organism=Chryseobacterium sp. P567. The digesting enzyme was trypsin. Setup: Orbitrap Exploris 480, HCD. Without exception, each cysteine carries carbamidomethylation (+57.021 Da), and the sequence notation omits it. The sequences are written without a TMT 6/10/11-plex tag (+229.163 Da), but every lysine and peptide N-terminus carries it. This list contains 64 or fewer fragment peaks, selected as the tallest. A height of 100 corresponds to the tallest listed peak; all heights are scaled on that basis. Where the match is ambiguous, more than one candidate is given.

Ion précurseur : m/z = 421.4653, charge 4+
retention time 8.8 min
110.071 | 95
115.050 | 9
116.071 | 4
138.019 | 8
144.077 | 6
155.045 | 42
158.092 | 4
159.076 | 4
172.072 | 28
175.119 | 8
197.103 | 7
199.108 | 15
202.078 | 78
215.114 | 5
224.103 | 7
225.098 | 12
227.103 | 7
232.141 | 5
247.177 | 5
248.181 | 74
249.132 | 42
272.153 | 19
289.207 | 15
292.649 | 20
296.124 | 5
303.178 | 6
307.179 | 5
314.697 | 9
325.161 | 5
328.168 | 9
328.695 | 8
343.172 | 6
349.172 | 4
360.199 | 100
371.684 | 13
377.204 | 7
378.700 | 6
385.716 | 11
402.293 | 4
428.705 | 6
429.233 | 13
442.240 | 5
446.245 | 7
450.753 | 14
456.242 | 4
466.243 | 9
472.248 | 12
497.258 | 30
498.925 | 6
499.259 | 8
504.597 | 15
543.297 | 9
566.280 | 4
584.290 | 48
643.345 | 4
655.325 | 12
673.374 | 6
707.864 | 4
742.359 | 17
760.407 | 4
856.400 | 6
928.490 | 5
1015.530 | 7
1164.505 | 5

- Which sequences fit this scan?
  GNPESLNSASHGAGR, probability 99%

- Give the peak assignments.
  110.071 = imm H; 158.092 = y1-NH3; 159.076 = internal-SA; 175.119 = y1; 197.103 = internal-SH-CO; 199.108 = internal-PE-CO; 215.114 = y2-NH3; 225.098 = internal-SH; 227.103 = internal-PE; 232.141 = y2; 249.132 = y5^2+; 292.649 = y6^2+; 303.178 = y3; 328.168 = y7^2+; 343.172 = y4-NH3; 360.199 = y4; 371.684 = y8^2+; 428.705 = y9^2+; 497.258 = y5; 566.280 = y6-H2O; 584.290 = y6; 655.325 = y7; 742.359 = y8; 856.400 = y9

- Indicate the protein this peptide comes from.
  3'-phosphate/5'-hydroxy nucleic acid ligase (EG352_13880, A0AAD1DWZ7, Chryseobacterium indologenes), residues 381 to 395 (not unique: other genes encoding it, 1).

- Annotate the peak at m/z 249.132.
  For m/z 249.132, the assignment is y5^2+: the last 5 residues (HGAGR), charge 2+.